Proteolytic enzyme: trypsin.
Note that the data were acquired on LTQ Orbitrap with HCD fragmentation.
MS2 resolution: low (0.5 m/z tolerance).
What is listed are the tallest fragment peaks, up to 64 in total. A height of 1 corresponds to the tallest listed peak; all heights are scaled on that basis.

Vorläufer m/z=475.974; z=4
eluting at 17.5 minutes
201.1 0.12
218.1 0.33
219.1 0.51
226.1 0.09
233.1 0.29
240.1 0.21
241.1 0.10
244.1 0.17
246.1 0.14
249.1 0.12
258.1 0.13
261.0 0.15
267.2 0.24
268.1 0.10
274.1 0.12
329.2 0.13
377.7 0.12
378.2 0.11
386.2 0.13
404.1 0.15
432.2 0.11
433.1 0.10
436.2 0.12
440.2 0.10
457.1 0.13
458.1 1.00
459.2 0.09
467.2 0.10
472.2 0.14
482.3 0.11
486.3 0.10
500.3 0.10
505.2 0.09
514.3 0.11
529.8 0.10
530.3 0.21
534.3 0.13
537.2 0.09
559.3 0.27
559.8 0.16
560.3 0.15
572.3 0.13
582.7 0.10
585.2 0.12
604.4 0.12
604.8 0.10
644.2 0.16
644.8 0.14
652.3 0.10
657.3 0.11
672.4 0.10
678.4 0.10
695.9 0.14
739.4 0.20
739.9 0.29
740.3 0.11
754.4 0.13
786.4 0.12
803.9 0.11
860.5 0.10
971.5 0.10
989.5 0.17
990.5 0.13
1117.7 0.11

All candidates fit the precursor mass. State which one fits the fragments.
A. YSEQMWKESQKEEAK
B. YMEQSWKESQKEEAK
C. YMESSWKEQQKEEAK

(C)
b and y ions matched: 4 for A, 6 for B and 12 for C.

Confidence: 99%
Assigned peaks:
218.1: y_2 +AK
604.4: y_5 +KEE
860.5: y_7 +QQ
989.5: y_8 +E
1117.7: y_9 +K
559.3: y_9++
652.3: y_10++ +W
695.9: y_11++ +S
739.4: y_12++ +S
803.9: y_13++ +E
585.2: b_9++
201.1: y_2-NH3
329.2: y_3-H2O
267.2: a_2
990.5: y_8 iso1